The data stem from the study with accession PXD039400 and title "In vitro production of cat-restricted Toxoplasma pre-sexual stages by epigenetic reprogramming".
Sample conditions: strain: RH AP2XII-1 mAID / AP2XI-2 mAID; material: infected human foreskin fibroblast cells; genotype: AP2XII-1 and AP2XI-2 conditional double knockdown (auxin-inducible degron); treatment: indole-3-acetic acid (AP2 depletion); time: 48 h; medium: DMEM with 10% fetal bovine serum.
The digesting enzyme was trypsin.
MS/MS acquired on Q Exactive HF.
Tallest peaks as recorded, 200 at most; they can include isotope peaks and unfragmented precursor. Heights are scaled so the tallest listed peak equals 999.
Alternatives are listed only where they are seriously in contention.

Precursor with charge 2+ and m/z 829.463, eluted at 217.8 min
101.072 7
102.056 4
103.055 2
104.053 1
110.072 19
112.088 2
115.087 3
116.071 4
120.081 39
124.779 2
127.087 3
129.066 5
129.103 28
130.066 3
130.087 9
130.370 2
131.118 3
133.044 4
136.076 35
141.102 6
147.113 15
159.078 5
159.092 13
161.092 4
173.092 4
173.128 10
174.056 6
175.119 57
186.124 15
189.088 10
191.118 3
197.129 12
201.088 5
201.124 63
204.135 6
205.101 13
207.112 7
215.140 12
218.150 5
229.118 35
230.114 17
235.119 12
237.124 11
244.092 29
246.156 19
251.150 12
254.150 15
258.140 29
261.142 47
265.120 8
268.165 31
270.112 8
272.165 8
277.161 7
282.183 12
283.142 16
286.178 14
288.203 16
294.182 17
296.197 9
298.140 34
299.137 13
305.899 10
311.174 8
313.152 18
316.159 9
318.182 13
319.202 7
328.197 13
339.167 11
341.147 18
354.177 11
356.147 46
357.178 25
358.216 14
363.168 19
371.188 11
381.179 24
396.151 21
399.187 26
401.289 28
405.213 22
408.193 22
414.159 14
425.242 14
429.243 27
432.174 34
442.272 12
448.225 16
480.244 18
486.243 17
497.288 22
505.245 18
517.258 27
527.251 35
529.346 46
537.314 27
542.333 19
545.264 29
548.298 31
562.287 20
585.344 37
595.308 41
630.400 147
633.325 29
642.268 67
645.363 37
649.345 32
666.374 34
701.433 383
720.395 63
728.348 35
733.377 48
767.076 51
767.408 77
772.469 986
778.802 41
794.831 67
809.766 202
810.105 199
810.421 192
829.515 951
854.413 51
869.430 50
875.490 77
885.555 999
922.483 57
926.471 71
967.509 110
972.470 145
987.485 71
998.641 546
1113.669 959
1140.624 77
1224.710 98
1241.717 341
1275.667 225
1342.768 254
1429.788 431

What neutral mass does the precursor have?
First m/z − 1.00728, then × 2: 1656.911 Da.

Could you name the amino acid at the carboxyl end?
R, that is, arginine.

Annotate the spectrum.
y1 (175.119), y2 (246.156), y5 (529.346), y6 (630.400), y7 (701.433), y8 (772.469), y9 (885.555), y10 (998.641), y11 (1113.669), y12 (1241.717), y13 (1342.768), y14 (1429.788), b2 (229.118), b5 (545.264), y3-NH3 (328.197), y12-NH3 (1224.710), b3-H2O (298.140), b4-H2O (399.187), b5-H2O (527.251), b6-H2O (642.268), b8-NH3 (869.430), a1 (102.056), a2 (201.124), internal ST-CO (161.092), internal AT (173.092), internal ST (189.088), internal TQ (230.114), internal QD (244.092), internal TAL-H2O (268.165), internal TAL (286.178), internal QDL (357.178), internal STQD (432.174), immonium Q (101.072), immonium R-NH3 (112.088)

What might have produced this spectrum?
* EVSTQDLLAATALVAR (confidence 99%)

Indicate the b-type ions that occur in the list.
b2 and b5.

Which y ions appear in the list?
y1, y2, y5, y6, y7, y8, y9, y10, y11, y12, y13 and y14.

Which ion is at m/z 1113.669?
At m/z 1113.669: y11, corresponding to the last 11 residues (DLLAATALVAR), charge 1+.

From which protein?
FUSE-binding protein 2 / KH-type splicing regulatory protein (BN1205_037620, B6KT44, Toxoplasma gondii), residues 42 to 57.